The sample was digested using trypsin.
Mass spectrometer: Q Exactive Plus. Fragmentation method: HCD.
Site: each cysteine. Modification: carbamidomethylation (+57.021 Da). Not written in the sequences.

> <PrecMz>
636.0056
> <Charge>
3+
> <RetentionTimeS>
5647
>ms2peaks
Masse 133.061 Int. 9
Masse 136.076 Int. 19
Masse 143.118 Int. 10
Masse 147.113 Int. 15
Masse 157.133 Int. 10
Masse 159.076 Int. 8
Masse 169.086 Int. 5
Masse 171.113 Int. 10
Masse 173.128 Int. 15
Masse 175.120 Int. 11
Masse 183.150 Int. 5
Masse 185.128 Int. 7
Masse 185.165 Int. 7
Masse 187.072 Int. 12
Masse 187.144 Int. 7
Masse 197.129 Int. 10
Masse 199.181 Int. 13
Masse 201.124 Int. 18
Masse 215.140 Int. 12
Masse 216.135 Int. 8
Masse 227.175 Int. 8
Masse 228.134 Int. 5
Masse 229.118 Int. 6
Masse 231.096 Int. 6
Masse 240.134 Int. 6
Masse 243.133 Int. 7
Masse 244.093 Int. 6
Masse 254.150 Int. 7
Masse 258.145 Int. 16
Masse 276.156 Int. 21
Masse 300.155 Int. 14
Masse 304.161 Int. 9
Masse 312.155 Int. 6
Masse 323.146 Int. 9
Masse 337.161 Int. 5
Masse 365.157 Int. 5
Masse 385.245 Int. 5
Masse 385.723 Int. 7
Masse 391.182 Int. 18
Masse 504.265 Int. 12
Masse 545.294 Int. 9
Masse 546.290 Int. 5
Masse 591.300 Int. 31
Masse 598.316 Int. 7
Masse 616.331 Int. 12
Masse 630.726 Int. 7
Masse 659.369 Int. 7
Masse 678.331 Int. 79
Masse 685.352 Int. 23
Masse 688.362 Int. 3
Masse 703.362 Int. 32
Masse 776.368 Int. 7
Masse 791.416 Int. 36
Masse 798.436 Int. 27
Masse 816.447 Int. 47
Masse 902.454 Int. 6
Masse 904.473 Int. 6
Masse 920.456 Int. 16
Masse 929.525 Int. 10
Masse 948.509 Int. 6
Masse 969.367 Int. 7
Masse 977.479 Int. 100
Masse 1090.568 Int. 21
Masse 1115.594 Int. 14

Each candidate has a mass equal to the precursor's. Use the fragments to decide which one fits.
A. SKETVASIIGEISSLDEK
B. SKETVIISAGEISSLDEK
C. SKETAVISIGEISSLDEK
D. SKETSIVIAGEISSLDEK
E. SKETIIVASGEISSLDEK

Answer: A, SKETVASIIGEISSLDEK. Matches (b and y ions) = 17 for A, 13 for B, 15 for C, 12 for D and 12 for E.

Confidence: near certain
What each peak is: int(VA-CO) at 143.12, y_1 at 147.11, int(AS) at 159.08, int(VA) at 171.11, int(TV-CO) at 173.13, int(GE) at 187.07, int(II-CO) at 199.18, int(TV) at 201.12, int(EI-CO) at 215.14, b_2 at 216.14, int(II) at 227.18, int(LD) at 229.12, int(ET) at 231.10, int(EI) at 243.13, y_2-H2O at 258.15, y_2 at 276.16, b_6-NH3++ at 300.16, int(ASII) at 385.25, y_3 at 391.18, y_4 at 504.27, b_5 at 545.29, y_5 at 591.30, b_6-H2O at 598.32, b_6 at 616.33, y_6 at 678.33, b_7-H2O at 685.35, b_7 at 703.36, y_7 at 791.42, b_8-H2O at 798.44, b_8 at 816.45, y_8-H2O at 902.45, y_8 at 920.46, b_9 at 929.53, y_9 at 977.48, y_10 at 1090.57, b_11 at 1115.59